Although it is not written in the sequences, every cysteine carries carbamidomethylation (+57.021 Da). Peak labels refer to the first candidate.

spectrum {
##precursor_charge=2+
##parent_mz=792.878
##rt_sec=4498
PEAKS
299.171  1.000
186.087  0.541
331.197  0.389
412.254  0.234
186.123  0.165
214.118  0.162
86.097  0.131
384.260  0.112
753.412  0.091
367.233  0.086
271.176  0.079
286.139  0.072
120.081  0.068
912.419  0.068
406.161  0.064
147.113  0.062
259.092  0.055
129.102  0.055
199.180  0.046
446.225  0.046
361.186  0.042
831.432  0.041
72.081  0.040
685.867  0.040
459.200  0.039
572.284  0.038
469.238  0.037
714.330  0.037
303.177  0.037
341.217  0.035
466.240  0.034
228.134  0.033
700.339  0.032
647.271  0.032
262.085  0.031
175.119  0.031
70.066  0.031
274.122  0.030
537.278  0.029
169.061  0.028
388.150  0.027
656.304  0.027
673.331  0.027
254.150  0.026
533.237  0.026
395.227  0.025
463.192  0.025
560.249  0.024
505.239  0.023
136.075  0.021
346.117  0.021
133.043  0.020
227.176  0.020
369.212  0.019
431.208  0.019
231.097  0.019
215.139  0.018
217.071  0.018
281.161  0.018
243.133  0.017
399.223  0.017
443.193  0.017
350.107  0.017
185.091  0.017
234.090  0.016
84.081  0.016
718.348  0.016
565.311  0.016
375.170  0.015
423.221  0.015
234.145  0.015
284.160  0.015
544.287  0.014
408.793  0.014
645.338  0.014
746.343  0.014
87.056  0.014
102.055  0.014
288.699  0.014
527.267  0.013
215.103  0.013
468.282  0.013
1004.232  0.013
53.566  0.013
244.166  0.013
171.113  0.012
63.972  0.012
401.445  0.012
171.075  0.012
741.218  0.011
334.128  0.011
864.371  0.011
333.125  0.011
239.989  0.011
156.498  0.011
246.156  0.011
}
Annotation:
immonium P: 70.066
immonium L/I: 86.097
immonium N: 87.056
immonium C(cam): 133.043
immonium Y: 136.075
b2-NH3: 169.061
y1: 175.119
b2: 186.087
int(LI-CO): 199.180
int(LI): 227.176
int(NL): 228.134
int(CT-CO): 234.090
y2: 246.156
int(CT): 262.085
a3: 271.176
int(IC): 274.122
b3-H2O: 281.161
b3: 299.171
y3: 303.177
int(NLI): 341.217
int(ICT): 375.170
a4: 384.260
b4-NH3: 395.227
b4: 412.254
y4: 466.240
y5: 537.278
a5: 544.287
b5: 572.284
a6: 645.338
b6-NH3: 656.304
b6: 673.331
y6: 700.339
y8: 912.419
Suggested sequence: ANLICTPDYAYGAR
Reliability: 99%
Alternative assignments: none
Intensity explained: 55% | Backbone bonds with an ion: 11 of 13 | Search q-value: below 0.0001 | Precursor neutral mass: 1583.741 Da | Residues the ladder does not order: A1-N2, P7-D8
Likely interfering peptide: NVFGDGKLPPIDPSK, charge 2, m/z 792.42; its peaks: y1 147.113, b2 214.118, y2 234.145, y3 331.197, b3 361.186, y4 446.225, b5 533.237, b7 718.348, y7 753.412, b8 831.432

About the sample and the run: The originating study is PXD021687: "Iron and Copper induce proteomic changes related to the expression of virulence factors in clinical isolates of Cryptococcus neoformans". The sample is from Cryptococcus neoformans VNI. Recorded for this sample: strain: clinical isolate 2807 (VNI); material: cytoplasmic protein extract of yeast cells; medium: minimal medium. The enzyme used for digestion was trypsin. The measurements were made on Q Exactive HF.